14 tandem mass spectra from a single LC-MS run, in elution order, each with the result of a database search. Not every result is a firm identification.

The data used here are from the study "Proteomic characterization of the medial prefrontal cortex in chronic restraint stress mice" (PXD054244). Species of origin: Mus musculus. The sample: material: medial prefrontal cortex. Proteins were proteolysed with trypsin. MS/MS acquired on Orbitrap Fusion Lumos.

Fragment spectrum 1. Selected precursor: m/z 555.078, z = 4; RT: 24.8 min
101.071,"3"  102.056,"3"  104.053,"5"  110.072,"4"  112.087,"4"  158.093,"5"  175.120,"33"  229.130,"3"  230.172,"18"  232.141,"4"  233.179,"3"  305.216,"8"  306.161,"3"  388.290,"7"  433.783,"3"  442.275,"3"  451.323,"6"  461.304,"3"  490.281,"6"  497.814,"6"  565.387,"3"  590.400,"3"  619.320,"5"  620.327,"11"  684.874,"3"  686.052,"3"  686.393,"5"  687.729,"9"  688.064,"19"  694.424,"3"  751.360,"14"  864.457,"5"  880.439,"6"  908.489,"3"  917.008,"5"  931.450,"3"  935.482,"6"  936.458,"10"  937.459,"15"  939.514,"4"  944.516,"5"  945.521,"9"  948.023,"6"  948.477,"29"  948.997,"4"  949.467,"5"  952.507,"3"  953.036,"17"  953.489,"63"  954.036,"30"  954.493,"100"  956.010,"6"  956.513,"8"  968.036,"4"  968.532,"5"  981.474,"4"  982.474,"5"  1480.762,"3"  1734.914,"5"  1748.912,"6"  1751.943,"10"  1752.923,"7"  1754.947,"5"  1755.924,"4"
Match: (tmtpro)-K(tmtpro)EQMNEELK(tmtpro)R
Confidence: probable
Annotation:
101.071,"3"[Q immonium]  102.056,"3"[E immonium]  104.053,"5"[M immonium]  110.072,"4"[unknown]  112.087,"4"[R-NH3 immonium]  158.093,"5"[y1-NH3]  175.120,"33"[y1]  229.130,"3"[unknown]  230.172,"18"[unknown]  232.141,"4"[unknown]  233.179,"3"[unknown]  305.216,"8"[tag ion]  306.161,"3"[unknown]  388.290,"7"[unknown]  433.783,"3"[b2++]  442.275,"3"[unknown]  451.323,"6"[unknown]  461.304,"3"[unknown]  490.281,"6"[unknown]  497.814,"6"[b3++]  565.387,"3"[unknown]  590.400,"3"[y2-NH3]  619.320,"5"[unknown]  620.327,"11"[unknown]  684.874,"3"[b6++]  686.052,"3"[unknown]  686.393,"5"[unknown]  687.729,"9"[unknown]  688.064,"19"[unknown]  694.424,"3"[unknown]  751.360,"14"[unknown]  864.457,"5"[unknown]  880.439,"6"[unknown]  908.489,"3"[unknown]  917.008,"5"[unknown]  931.450,"3"[unknown]  935.482,"6"[unknown]  936.458,"10"[unknown]  937.459,"15"[unknown]  939.514,"4"[unknown]  944.516,"5"[unknown]  945.521,"9"[unknown]  948.023,"6"[unknown]  948.477,"29"[unknown]  948.997,"4"[unknown]  949.467,"5"[unknown]  952.507,"3"[unknown]  953.036,"17"[unknown]  953.489,"63"[unknown]  954.036,"30"[unknown]  954.493,"100"[unknown]  956.010,"6"[unknown]  956.513,"8"[unknown]  968.036,"4"[unknown]  968.532,"5"[unknown]  981.474,"4"[unknown]  982.474,"5"[unknown]  1480.762,"3"[y9]  1734.914,"5"[unknown]  1748.912,"6"[unknown]  1751.943,"10"[unknown]  1752.923,"7"[unknown]  1754.947,"5"[unknown]  1755.924,"4"[unknown]

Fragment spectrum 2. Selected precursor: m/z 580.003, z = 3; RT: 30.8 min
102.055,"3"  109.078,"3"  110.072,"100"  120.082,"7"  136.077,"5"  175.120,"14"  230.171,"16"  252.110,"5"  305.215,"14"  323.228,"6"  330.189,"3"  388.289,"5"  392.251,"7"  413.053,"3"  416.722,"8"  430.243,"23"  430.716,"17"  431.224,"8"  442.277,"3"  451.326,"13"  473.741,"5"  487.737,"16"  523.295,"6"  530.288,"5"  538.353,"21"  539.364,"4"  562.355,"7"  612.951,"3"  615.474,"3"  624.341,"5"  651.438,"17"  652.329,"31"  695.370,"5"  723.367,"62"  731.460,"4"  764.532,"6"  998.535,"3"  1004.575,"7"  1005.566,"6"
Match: (tmtpro)-SMEAHNILSK(tmtpro)
Confidence: secure
Annotation:
102.055,"3"[E immonium]  109.078,"3"[unknown]  110.072,"100"[H immonium]  120.082,"7"[unknown]  136.077,"5"[unknown]  175.120,"14"[unknown]  230.171,"16"[unknown]  252.110,"5"[HN internal]  305.215,"14"[tag ion]  323.228,"6"[unknown]  330.189,"3"[unknown]  388.289,"5"[unknown]  392.251,"7"[b1]  413.053,"3"[unknown]  416.722,"8"[unknown]  430.243,"23"[unknown]  430.716,"17"[b5++]  431.224,"8"[unknown]  442.277,"3"[unknown]  451.326,"13"[y1]  473.741,"5"[unknown]  487.737,"16"[b6++]  523.295,"6"[b2]  530.288,"5"[unknown]  538.353,"21"[y2]  539.364,"4"[unknown]  562.355,"7"[unknown]  612.951,"3"[unknown]  615.474,"3"[unknown]  624.341,"5"[a3]  651.438,"17"[y3]  652.329,"31"[b3]  695.370,"5"[a4]  723.367,"62"[b4]  731.460,"4"[unknown]  764.532,"6"[y4]  998.535,"3"[unknown]  1004.575,"7"[unknown]  1005.566,"6"[unknown]

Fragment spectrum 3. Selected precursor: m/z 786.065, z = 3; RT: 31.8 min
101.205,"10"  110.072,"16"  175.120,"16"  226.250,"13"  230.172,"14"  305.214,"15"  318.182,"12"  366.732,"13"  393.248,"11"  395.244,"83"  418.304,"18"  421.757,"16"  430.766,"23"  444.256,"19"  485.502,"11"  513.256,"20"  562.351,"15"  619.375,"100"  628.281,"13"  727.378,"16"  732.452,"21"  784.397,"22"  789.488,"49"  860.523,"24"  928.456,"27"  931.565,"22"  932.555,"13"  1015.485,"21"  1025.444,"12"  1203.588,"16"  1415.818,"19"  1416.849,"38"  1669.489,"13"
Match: (tmtpro)-SGLGLGAASASTSGSGPADSVM(ox)R
Confidence: probable
Annotation:
101.205,"10"[unknown]  110.072,"16"[unknown]  175.120,"16"[y1]  226.250,"13"[unknown]  230.172,"14"[unknown]  305.214,"15"[tag ion]  318.182,"12"[unknown]  366.732,"13"[unknown]  393.248,"11"[unknown]  395.244,"83"[unknown]  418.304,"18"[unknown]  421.757,"16"[unknown]  430.766,"23"[unknown]  444.256,"19"[y4-CH4SO]  485.502,"11"[unknown]  513.256,"20"[unknown]  562.351,"15"[b3]  619.375,"100"[b4]  628.281,"13"[unknown]  727.378,"16"[y7-CH4SO]  732.452,"21"[b5]  784.397,"22"[y8-CH4SO]  789.488,"49"[b6]  860.523,"24"[b7]  928.456,"27"[y10-CH4SO]  931.565,"22"[b8]  932.555,"13"[unknown]  1015.485,"21"[y11-CH4SO]  1025.444,"12"[unknown]  1203.588,"16"[unknown]  1415.818,"19"[unknown]  1416.849,"38"[unknown]  1669.489,"13"[unknown]

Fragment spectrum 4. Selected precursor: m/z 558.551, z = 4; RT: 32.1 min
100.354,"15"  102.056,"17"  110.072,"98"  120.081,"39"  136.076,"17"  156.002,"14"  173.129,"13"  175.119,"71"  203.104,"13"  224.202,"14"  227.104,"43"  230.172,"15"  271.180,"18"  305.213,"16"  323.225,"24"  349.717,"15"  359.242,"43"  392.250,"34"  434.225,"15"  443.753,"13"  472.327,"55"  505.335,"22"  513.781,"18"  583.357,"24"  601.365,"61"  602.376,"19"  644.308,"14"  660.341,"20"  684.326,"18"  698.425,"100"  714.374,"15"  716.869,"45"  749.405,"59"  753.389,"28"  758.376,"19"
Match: (tmtpro)-SLEDHRFENTPEIAIR
Confidence: secure
Annotation:
100.354,"15"[unknown]  102.056,"17"[E immonium]  110.072,"98"[H immonium]  120.081,"39"[F immonium]  136.076,"17"[unknown]  156.002,"14"[unknown]  173.129,"13"[unknown]  175.119,"71"[y1]  203.104,"13"[unknown]  224.202,"14"[unknown]  227.104,"43"[PE internal]  230.172,"15"[unknown]  271.180,"18"[y2-NH3]  305.213,"16"[unknown]  323.225,"24"[unknown]  349.717,"15"[y6++]  359.242,"43"[y3]  392.250,"34"[b1]  434.225,"15"[unknown]  443.753,"13"[unknown]  472.327,"55"[y4]  505.335,"22"[b2]  513.781,"18"[unknown]  583.357,"24"[y5-H2O]  601.365,"61"[y5]  602.376,"19"[unknown]  644.308,"14"[unknown]  660.341,"20"[unknown]  684.326,"18"[unknown]  698.425,"100"[y6]  714.374,"15"[unknown]  716.869,"45"[b9++]  749.405,"59"[b4]  753.389,"28"[unknown]  758.376,"19"[b10-H2O++]

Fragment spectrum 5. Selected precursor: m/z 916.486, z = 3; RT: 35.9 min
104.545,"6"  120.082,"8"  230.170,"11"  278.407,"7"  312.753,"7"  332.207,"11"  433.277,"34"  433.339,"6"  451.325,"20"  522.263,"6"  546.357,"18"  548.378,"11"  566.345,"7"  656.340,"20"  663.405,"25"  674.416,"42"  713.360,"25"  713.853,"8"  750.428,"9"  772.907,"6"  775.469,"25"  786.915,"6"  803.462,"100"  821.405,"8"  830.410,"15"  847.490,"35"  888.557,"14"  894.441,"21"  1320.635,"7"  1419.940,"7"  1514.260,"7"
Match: (tmtpro)-RQSSTFGGADGGFSAGIPSPDK(tmtpro)
Confidence: probable
Annotation:
104.545,"6"[unknown]  120.082,"8"[F immonium]  230.170,"11"[unknown]  278.407,"7"[unknown]  312.753,"7"[unknown]  332.207,"11"[y3++]  433.277,"34"[unknown]  433.339,"6"[unknown]  451.325,"20"[y1]  522.263,"6"[unknown]  546.357,"18"[unknown]  548.378,"11"[unknown]  566.345,"7"[y2]  656.340,"20"[b10++]  663.405,"25"[y3]  674.416,"42"[unknown]  713.360,"25"[b12++]  713.853,"8"[unknown]  750.428,"9"[y4]  772.907,"6"[unknown]  775.469,"25"[unknown]  786.915,"6"[unknown]  803.462,"100"[unknown]  821.405,"8"[b14-H2O++]  830.410,"15"[b14++]  847.490,"35"[y5]  888.557,"14"[unknown]  894.441,"21"[b16++]  1320.635,"7"[unknown]  1419.940,"7"[unknown]  1514.260,"7"[unknown]

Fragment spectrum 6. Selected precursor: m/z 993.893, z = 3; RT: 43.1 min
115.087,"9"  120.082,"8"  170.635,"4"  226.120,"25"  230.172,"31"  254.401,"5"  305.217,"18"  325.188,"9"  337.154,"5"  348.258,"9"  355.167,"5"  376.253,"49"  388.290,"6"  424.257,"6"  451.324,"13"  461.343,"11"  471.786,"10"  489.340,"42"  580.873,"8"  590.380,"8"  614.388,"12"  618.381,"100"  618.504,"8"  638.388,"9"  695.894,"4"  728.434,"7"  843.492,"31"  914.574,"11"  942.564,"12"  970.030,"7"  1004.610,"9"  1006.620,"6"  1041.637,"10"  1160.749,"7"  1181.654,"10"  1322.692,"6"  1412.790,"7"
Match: (tmtpro)-AIEPQVVGFSGLSDDK(tmtpro)NYK(tmtpro)
Confidence: secure
Annotation:
115.087,"9"[unknown]  120.082,"8"[F immonium]  170.635,"4"[unknown]  226.120,"25"[PQ internal]  230.172,"31"[unknown]  254.401,"5"[unknown]  305.217,"18"[tag ion]  325.188,"9"[PQV internal]  337.154,"5"[EPQ-H2O internal]  348.258,"9"[a1]  355.167,"5"[EPQ internal]  376.253,"49"[b1]  388.290,"6"[unknown]  424.257,"6"[PQVV internal]  451.324,"13"[y1]  461.343,"11"[a2]  471.786,"10"[unknown]  489.340,"42"[b2]  580.873,"8"[y4++]  590.380,"8"[a3]  614.388,"12"[y2]  618.381,"100"[b3]  618.504,"8"[unknown]  638.388,"9"[y5++]  695.894,"4"[y6++]  728.434,"7"[y3]  843.492,"31"[b5]  914.574,"11"[a6]  942.564,"12"[b6]  970.030,"7"[y12++]  1004.610,"9"[unknown]  1006.620,"6"[unknown]  1041.637,"10"[b7]  1160.749,"7"[y4]  1181.654,"10"[y16++]  1322.692,"6"[unknown]  1412.790,"7"[unknown]

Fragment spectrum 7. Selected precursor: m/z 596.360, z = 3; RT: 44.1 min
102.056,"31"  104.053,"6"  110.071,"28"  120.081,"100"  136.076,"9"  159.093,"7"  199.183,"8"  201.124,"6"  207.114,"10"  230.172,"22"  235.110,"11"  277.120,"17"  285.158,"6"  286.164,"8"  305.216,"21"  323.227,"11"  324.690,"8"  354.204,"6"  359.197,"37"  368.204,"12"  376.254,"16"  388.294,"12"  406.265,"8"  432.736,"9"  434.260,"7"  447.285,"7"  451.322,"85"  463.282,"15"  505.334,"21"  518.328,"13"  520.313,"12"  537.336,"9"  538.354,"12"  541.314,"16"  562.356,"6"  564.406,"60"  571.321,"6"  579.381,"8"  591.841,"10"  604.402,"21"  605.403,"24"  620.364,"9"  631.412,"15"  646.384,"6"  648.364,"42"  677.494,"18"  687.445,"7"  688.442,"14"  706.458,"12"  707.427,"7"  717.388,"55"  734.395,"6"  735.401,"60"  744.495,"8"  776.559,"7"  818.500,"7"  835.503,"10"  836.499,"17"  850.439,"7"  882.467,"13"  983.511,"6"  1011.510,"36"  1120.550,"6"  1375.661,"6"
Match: (tmtpro)-ASGQSFEVILK(tmtpro)
Confidence: secure
Annotation:
102.056,"31"[E immonium]  104.053,"6"[unknown]  110.071,"28"[unknown]  120.081,"100"[F immonium]  136.076,"9"[unknown]  159.093,"7"[unknown]  199.183,"8"[unknown]  201.124,"6"[unknown]  207.114,"10"[SF-CO internal]  230.172,"22"[unknown]  235.110,"11"[SF internal]  277.120,"17"[FE internal]  285.158,"6"[unknown]  286.164,"8"[unknown]  305.216,"21"[tag ion]  323.227,"11"[unknown]  324.690,"8"[unknown]  354.204,"6"[unknown]  359.197,"37"[unknown]  368.204,"12"[unknown]  376.254,"16"[b1]  388.294,"12"[unknown]  406.265,"8"[unknown]  432.736,"9"[unknown]  434.260,"7"[unknown]  447.285,"7"[unknown]  451.322,"85"[y1]  463.282,"15"[b2]  505.334,"21"[unknown]  518.328,"13"[y6-NH3++]  520.313,"12"[b3]  537.336,"9"[unknown]  538.354,"12"[unknown]  541.314,"16"[unknown]  562.356,"6"[unknown]  564.406,"60"[y2]  571.321,"6"[unknown]  579.381,"8"[unknown]  591.841,"10"[unknown]  604.402,"21"[unknown]  605.403,"24"[unknown]  620.364,"9"[unknown]  631.412,"15"[unknown]  646.384,"6"[unknown]  648.364,"42"[b4]  677.494,"18"[y3]  687.445,"7"[unknown]  688.442,"14"[unknown]  706.458,"12"[unknown]  707.427,"7"[unknown]  717.388,"55"[b5-H2O]  734.395,"6"[unknown]  735.401,"60"[b5]  744.495,"8"[unknown]  776.559,"7"[y4]  818.500,"7"[unknown]  835.503,"10"[unknown]  836.499,"17"[unknown]  850.439,"7"[unknown]  882.467,"13"[b6]  983.511,"6"[a7]  1011.510,"36"[b7]  1120.550,"6"[unknown]  1375.661,"6"[unknown]

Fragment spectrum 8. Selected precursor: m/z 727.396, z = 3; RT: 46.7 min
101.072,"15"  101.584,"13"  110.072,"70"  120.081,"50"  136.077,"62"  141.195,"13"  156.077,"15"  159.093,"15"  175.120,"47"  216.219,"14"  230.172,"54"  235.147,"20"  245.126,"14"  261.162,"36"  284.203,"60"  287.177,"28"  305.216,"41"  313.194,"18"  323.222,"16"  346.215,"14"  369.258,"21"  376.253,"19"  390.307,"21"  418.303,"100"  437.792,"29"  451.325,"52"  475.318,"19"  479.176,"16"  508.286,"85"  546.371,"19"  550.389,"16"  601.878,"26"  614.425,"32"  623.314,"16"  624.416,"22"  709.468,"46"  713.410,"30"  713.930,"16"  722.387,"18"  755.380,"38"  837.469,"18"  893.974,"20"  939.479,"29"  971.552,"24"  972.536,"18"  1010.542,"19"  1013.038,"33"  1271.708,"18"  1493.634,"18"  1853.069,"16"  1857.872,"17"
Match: (tmtpro)-MGFDAIDK(tmtpro)ADVFSR
Confidence: probable
Annotation:
101.072,"15"[unknown]  101.584,"13"[unknown]  110.072,"70"[unknown]  120.081,"50"[F immonium]  136.077,"62"[unknown]  141.195,"13"[unknown]  156.077,"15"[unknown]  159.093,"15"[unknown]  175.120,"47"[y1]  216.219,"14"[unknown]  230.172,"54"[unknown]  235.147,"20"[unknown]  245.126,"14"[y2-NH3]  261.162,"36"[unknown]  284.203,"60"[unknown]  287.177,"28"[unknown]  305.216,"41"[tag ion]  313.194,"18"[unknown]  323.222,"16"[unknown]  346.215,"14"[unknown]  369.258,"21"[unknown]  376.253,"19"[unknown]  390.307,"21"[unknown]  418.303,"100"[unknown]  437.792,"29"[unknown]  451.325,"52"[unknown]  475.318,"19"[unknown]  479.176,"16"[unknown]  508.286,"85"[y4]  546.371,"19"[unknown]  550.389,"16"[unknown]  601.878,"26"[unknown]  614.425,"32"[unknown]  623.314,"16"[y5]  624.416,"22"[unknown]  709.468,"46"[unknown]  713.410,"30"[y10++]  713.930,"16"[unknown]  722.387,"18"[unknown]  755.380,"38"[b4]  837.469,"18"[unknown]  893.974,"20"[unknown]  939.479,"29"[b6]  971.552,"24"[unknown]  972.536,"18"[unknown]  1010.542,"19"[unknown]  1013.038,"33"[unknown]  1271.708,"18"[unknown]  1493.634,"18"[unknown]  1853.069,"16"[unknown]  1857.872,"17"[unknown]

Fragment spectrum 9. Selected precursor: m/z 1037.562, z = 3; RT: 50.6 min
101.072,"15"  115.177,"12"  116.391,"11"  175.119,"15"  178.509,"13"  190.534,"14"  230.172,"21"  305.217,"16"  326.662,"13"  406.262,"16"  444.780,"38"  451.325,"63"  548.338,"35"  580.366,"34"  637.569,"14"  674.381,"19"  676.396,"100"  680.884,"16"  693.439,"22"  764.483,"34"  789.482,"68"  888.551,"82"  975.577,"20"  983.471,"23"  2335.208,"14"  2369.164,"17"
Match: (tmtpro)-TAAQIVSEQQLELMQDQEALEK(tmtpro)
Confidence: probable
Annotation:
101.072,"15"[Q immonium]  115.177,"12"[unknown]  116.391,"11"[unknown]  175.119,"15"[unknown]  178.509,"13"[unknown]  190.534,"14"[unknown]  230.172,"21"[unknown]  305.217,"16"[tag ion]  326.662,"13"[unknown]  406.262,"16"[b1]  444.780,"38"[unknown]  451.325,"63"[y1]  548.338,"35"[b3]  580.366,"34"[y2]  637.569,"14"[unknown]  674.381,"19"[unknown]  676.396,"100"[b4]  680.884,"16"[unknown]  693.439,"22"[y3]  764.483,"34"[y4]  789.482,"68"[b5]  888.551,"82"[b6]  975.577,"20"[b7]  983.471,"23"[unknown]  2335.208,"14"[unknown]  2369.164,"17"[unknown]

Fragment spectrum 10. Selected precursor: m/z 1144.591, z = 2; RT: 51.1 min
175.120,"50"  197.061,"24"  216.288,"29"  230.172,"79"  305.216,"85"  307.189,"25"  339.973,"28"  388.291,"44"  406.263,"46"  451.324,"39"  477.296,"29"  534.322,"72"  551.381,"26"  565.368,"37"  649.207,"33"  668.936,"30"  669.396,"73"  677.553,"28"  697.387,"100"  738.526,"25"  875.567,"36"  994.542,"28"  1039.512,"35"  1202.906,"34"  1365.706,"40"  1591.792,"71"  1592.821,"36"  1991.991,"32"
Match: (tmtpro)-TAGYPEVNIQNFTTSWR
Confidence: probable
Annotation:
175.120,"50"[y1]  197.061,"24"[unknown]  216.288,"29"[unknown]  230.172,"79"[unknown]  305.216,"85"[tag ion]  307.189,"25"[unknown]  339.973,"28"[unknown]  388.291,"44"[unknown]  406.263,"46"[b1]  451.324,"39"[unknown]  477.296,"29"[b2]  534.322,"72"[b3]  551.381,"26"[unknown]  565.368,"37"[unknown]  649.207,"33"[unknown]  668.936,"30"[unknown]  669.396,"73"[a4]  677.553,"28"[unknown]  697.387,"100"[b4]  738.526,"25"[unknown]  875.567,"36"[unknown]  994.542,"28"[unknown]  1039.512,"35"[y8]  1202.906,"34"[unknown]  1365.706,"40"[y11]  1591.792,"71"[y13]  1592.821,"36"[unknown]  1991.991,"32"[unknown]

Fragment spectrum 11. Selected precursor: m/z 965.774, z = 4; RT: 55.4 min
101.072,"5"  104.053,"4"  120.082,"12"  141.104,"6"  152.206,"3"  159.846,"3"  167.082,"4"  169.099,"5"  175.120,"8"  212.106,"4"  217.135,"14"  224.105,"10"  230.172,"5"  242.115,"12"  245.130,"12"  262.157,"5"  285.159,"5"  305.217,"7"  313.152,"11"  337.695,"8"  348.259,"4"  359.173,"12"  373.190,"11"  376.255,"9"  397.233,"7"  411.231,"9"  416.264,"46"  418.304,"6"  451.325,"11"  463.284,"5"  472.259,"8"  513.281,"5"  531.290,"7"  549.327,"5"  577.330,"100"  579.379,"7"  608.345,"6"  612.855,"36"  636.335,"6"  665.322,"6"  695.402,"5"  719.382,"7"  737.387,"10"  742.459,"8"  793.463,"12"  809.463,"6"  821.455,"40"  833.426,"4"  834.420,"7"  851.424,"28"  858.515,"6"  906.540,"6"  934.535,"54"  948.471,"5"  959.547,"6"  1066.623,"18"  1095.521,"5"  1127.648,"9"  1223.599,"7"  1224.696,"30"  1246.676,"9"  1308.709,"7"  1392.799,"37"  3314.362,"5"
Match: (tmtpro)-ASNPFLPSGAPPTGPSVTNPFQPAPPATLTLNQLR
Confidence: uncertain
Annotation:
101.072,"5"[Q immonium]  104.053,"4"[unknown]  120.082,"12"[F immonium]  141.104,"6"[unknown]  152.206,"3"[unknown]  159.846,"3"[unknown]  167.082,"4"[unknown]  169.099,"5"[unknown]  175.120,"8"[y1]  212.106,"4"[unknown]  217.135,"14"[unknown]  224.105,"10"[PSG-H2O internal]  230.172,"5"[unknown]  242.115,"12"[PSG internal]  245.130,"12"[unknown]  262.157,"5"[unknown]  285.159,"5"[unknown]  305.217,"7"[tag ion]  313.152,"11"[TNP internal]  337.695,"8"[unknown]  348.259,"4"[a1]  359.173,"12"[NPF internal]  373.190,"11"[PFQ internal]  376.255,"9"[b1]  397.233,"7"[unknown]  411.231,"9"[unknown]  416.264,"46"[y3]  418.304,"6"[unknown]  451.325,"11"[unknown]  463.284,"5"[b2]  472.259,"8"[NPFL internal]  513.281,"5"[y4-NH3]  531.290,"7"[unknown]  549.327,"5"[a3]  577.330,"100"[b3]  579.379,"7"[unknown]  608.345,"6"[unknown]  612.855,"36"[unknown]  636.335,"6"[unknown]  665.322,"6"[unknown]  695.402,"5"[unknown]  719.382,"7"[unknown]  737.387,"10"[unknown]  742.459,"8"[unknown]  793.463,"12"[unknown]  809.463,"6"[unknown]  821.455,"40"[b5]  833.426,"4"[unknown]  834.420,"7"[unknown]  851.424,"28"[unknown]  858.515,"6"[unknown]  906.540,"6"[a6]  934.535,"54"[b6]  948.471,"5"[unknown]  959.547,"6"[unknown]  1066.623,"18"[unknown]  1095.521,"5"[unknown]  1127.648,"9"[unknown]  1223.599,"7"[unknown]  1224.696,"30"[unknown]  1246.676,"9"[b10]  1308.709,"7"[unknown]  1392.799,"37"[unknown]  3314.362,"5"[unknown]

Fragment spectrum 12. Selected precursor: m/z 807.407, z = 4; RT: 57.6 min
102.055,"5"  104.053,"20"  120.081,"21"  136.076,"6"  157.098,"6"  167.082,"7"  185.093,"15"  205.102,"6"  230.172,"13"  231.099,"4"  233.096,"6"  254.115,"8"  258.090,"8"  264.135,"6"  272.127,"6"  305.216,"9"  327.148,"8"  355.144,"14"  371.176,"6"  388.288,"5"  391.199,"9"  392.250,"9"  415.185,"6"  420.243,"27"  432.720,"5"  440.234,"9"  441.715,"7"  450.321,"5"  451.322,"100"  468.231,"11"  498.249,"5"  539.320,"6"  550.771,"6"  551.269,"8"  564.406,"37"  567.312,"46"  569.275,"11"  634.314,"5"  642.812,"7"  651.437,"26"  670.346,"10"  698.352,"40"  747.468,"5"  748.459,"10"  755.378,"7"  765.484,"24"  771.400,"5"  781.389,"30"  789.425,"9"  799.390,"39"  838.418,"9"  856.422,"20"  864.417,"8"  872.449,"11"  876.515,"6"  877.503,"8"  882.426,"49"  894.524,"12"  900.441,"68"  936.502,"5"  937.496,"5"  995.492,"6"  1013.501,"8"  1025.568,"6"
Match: (tmtpro)-DFMTTPPC(cam)ITTETISTTMENSLK(tmtpro)
Confidence: probable
Annotation:
102.055,"5"[E immonium]  104.053,"20"[M immonium]  120.081,"21"[F immonium]  136.076,"6"[unknown]  157.098,"6"[unknown]  167.082,"7"[unknown]  185.093,"15"[unknown]  205.102,"6"[MT-CO internal]  230.172,"13"[unknown]  231.099,"4"[TE internal]  233.096,"6"[MT internal]  254.115,"8"[unknown]  258.090,"8"[PC(cam) internal]  264.135,"6"[unknown]  272.127,"6"[unknown]  305.216,"9"[tag ion]  327.148,"8"[unknown]  355.144,"14"[PPC(cam) internal]  371.176,"6"[PC(cam)I internal]  388.288,"5"[unknown]  391.199,"9"[unknown]  392.250,"9"[a1]  415.185,"6"[unknown]  420.243,"27"[b1]  432.720,"5"[unknown]  440.234,"9"[unknown]  441.715,"7"[unknown]  450.321,"5"[unknown]  451.322,"100"[y1]  468.231,"11"[PPC(cam)I internal]  498.249,"5"[unknown]  539.320,"6"[a2]  550.771,"6"[unknown]  551.269,"8"[unknown]  564.406,"37"[y2]  567.312,"46"[b2]  569.275,"11"[PPC(cam)IT internal]  634.314,"5"[unknown]  642.812,"7"[unknown]  651.437,"26"[y3]  670.346,"10"[unknown]  698.352,"40"[b3]  747.468,"5"[y4-H2O]  748.459,"10"[y4-NH3]  755.378,"7"[unknown]  765.484,"24"[y4]  771.400,"5"[unknown]  781.389,"30"[b4-H2O]  789.425,"9"[unknown]  799.390,"39"[unknown]  838.418,"9"[unknown]  856.422,"20"[unknown]  864.417,"8"[unknown]  872.449,"11"[a5]  876.515,"6"[y5-H2O]  877.503,"8"[y5-NH3]  882.426,"49"[unknown]  894.524,"12"[y5]  900.441,"68"[b5]  936.502,"5"[unknown]  937.496,"5"[unknown]  995.492,"6"[unknown]  1013.501,"8"[unknown]  1025.568,"6"[y6]

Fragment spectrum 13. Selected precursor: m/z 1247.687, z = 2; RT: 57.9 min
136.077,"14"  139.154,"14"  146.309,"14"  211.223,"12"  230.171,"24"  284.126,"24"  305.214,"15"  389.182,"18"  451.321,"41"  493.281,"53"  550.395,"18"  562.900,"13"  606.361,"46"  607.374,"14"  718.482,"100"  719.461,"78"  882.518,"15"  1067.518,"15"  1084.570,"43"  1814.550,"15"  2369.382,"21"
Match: (tmtpro)-GMILYSDPADYFVPAVK(tmtpro)
Confidence: probable
Annotation:
136.077,"14"[Y immonium]  139.154,"14"[unknown]  146.309,"14"[unknown]  211.223,"12"[unknown]  230.171,"24"[unknown]  284.126,"24"[DPA internal]  305.214,"15"[tag ion]  389.182,"18"[unknown]  451.321,"41"[y1]  493.281,"53"[b2]  550.395,"18"[y2]  562.900,"13"[unknown]  606.361,"46"[b3]  607.374,"14"[unknown]  718.482,"100"[y4]  719.461,"78"[b4]  882.518,"15"[b5]  1067.518,"15"[unknown]  1084.570,"43"[b7]  1814.550,"15"[unknown]  2369.382,"21"[unknown]

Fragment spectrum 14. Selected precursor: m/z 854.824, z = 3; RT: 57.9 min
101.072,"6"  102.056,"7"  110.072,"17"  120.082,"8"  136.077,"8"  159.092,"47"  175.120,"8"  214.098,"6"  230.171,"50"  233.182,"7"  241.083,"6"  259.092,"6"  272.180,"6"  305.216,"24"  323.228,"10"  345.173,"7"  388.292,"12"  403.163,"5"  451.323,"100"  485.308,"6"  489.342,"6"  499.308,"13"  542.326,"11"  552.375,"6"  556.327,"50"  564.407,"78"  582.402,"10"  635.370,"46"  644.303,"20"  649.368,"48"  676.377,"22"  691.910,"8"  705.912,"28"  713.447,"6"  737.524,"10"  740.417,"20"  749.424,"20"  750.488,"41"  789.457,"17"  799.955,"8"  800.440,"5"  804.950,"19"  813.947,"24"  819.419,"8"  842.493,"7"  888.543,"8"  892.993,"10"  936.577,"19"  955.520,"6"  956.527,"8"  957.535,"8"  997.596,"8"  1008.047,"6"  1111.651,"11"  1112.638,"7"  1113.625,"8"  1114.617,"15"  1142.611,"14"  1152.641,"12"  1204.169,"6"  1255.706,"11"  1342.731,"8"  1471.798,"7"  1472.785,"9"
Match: (tmtpro)-K(tmtpro)MENWLSEWWLK(tmtpro)
Confidence: secure
Annotation:
101.072,"6"[unknown]  102.056,"7"[E immonium]  110.072,"17"[unknown]  120.082,"8"[unknown]  136.077,"8"[unknown]  159.092,"47"[W immonium]  175.120,"8"[unknown]  214.098,"6"[unknown]  230.171,"50"[unknown]  233.182,"7"[unknown]  241.083,"6"[unknown]  259.092,"6"[unknown]  272.180,"6"[unknown]  305.216,"24"[tag ion]  323.228,"10"[unknown]  345.173,"7"[unknown]  388.292,"12"[unknown]  403.163,"5"[SEW internal]  451.323,"100"[y1]  485.308,"6"[unknown]  489.342,"6"[unknown]  499.308,"13"[b3++]  542.326,"11"[unknown]  552.375,"6"[unknown]  556.327,"50"[b4++]  564.407,"78"[y2]  582.402,"10"[unknown]  635.370,"46"[unknown]  644.303,"20"[unknown]  649.368,"48"[b5++]  676.377,"22"[unknown]  691.910,"8"[unknown]  705.912,"28"[b6++]  713.447,"6"[unknown]  737.524,"10"[b1]  740.417,"20"[b7-H2O++]  749.424,"20"[b7++]  750.488,"41"[y3]  789.457,"17"[unknown]  799.955,"8"[unknown]  800.440,"5"[unknown]  804.950,"19"[b8-H2O++]  813.947,"24"[b8++]  819.419,"8"[unknown]  842.493,"7"[unknown]  888.543,"8"[unknown]  892.993,"10"[unknown]  936.577,"19"[y4]  955.520,"6"[unknown]  956.527,"8"[unknown]  957.535,"8"[unknown]  997.596,"8"[b3]  1008.047,"6"[unknown]  1111.651,"11"[b4]  1112.638,"7"[unknown]  1113.625,"8"[unknown]  1114.617,"15"[unknown]  1142.611,"14"[unknown]  1152.641,"12"[y6]  1204.169,"6"[unknown]  1255.706,"11"[unknown]  1342.731,"8"[unknown]  1471.798,"7"[unknown]  1472.785,"9"[unknown]